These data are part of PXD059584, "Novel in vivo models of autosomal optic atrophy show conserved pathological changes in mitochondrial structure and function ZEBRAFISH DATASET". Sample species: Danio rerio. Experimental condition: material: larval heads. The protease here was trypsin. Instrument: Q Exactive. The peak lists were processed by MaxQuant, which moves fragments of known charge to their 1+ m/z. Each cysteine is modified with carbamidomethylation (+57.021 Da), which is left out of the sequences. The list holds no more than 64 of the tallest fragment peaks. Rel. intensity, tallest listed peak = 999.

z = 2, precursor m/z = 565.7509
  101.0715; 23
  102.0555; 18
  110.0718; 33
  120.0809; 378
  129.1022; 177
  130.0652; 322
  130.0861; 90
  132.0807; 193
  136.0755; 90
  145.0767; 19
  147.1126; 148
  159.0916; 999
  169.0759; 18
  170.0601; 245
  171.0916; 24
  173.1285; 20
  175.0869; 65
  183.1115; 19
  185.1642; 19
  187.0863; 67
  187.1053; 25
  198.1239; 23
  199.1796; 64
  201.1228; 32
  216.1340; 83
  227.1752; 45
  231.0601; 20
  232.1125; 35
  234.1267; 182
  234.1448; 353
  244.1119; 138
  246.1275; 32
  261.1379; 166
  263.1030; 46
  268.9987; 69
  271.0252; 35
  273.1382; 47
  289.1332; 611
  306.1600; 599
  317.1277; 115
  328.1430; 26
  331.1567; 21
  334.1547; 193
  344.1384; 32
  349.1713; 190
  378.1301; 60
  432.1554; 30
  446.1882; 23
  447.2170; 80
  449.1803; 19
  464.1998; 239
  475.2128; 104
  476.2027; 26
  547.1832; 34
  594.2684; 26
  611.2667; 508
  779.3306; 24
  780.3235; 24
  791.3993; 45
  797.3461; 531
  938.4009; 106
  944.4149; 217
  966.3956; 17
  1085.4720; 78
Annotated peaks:
y1 +K	147.1126
y2 +S	234.1448
y3 +D	349.1713
y4 +D	464.1998
y5 +F	611.2667
y6 +W	797.3461
y7 +F	944.4149
b2 +WF	334.1547
y1-H2O	129.1022
y1-NH3	130.0861
y2-H2O	216.1340
y4-H2O	446.1882
y6-H2O	779.3306
y6-NH3	780.3235
a2	306.1600
internal-DD	231.0601
internal-FD	263.1030
internal-FDD	378.1301
internal-WFD	449.1803
imm(F)	120.0809
imm(W)	159.0916
Proposed peptides:
1. WFWFDDSK (99%)
Molecular formula: C57H67N11O14
Mass error: +0.3 ppm
Share of listed intensity explained: 59%
Cleavage: one end was not made by the enzyme